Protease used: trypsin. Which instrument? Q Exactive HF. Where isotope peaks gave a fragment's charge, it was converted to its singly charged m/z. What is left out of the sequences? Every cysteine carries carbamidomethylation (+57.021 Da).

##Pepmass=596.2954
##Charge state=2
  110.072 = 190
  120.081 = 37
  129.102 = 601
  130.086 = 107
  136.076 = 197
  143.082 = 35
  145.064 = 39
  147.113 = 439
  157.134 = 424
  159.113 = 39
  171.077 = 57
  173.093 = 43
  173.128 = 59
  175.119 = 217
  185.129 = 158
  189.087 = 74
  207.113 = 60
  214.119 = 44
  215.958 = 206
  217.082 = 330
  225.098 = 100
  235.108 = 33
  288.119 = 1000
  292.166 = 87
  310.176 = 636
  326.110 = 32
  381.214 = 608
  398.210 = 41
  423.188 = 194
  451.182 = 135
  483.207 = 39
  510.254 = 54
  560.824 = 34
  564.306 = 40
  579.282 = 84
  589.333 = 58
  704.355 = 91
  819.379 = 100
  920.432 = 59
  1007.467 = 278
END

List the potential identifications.
ALSTDDSGAGAVK
Probability: 0.99

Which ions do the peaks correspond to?
* 129.102 = y1-H2O
* 130.086 = y1-NH3
* 147.113 = y1
* 157.134 = a2
* 185.129 = b2
* 589.333 = y7
* 704.355 = y8
* 819.379 = y9
* 920.432 = y10
* 1007.467 = y11

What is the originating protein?
Uncharacterized protein (LOC100836616, I1GL05), residues 187 to 199.